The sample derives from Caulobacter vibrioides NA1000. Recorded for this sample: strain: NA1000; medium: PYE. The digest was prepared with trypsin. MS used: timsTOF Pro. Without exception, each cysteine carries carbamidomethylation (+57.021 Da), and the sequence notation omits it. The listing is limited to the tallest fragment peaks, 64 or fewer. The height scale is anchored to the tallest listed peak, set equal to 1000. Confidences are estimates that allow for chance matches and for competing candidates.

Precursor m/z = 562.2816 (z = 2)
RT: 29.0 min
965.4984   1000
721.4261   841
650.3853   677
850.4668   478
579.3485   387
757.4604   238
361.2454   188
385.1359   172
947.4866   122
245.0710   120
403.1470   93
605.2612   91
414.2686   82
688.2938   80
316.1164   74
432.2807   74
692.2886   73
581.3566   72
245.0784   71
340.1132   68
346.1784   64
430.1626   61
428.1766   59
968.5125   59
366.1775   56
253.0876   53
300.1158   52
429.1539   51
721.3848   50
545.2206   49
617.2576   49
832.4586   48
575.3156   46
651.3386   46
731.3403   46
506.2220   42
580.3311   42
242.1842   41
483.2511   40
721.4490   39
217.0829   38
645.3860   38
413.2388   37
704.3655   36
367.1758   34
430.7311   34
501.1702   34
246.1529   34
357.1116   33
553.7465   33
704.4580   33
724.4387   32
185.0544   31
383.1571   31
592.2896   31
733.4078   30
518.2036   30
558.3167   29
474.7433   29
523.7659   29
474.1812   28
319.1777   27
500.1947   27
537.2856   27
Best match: SADEAAFATLK (99%)
PTMs: none | Elemental formula: C49H78N12O18 | Precursor error: -6.3 ppm | Intensity explained: 68% | Cleavages seen: 7 of 10
Assignments: {"965.4984": "y9", "721.4261": "y7", "650.3853": "y6", "850.4668": "y8", "579.3485": "y5", "361.2454": "y3", "385.1359": "b4-H2O", "947.4866": "y9-H2O", "403.1470": "b4", "414.2686": "y4-H2O", "316.1164": "int(ADE)", "432.2807": "y4", "692.2886": "b7", "245.0784": "int(DE)", "545.2206": "b6", "832.4586": "y8-H2O", "242.1842": "y2-H2O", "483.2511": "y9 2+", "217.0829": "int(DE-CO)", "474.7433": "y9-NH3 2+", "474.1812": "b5"}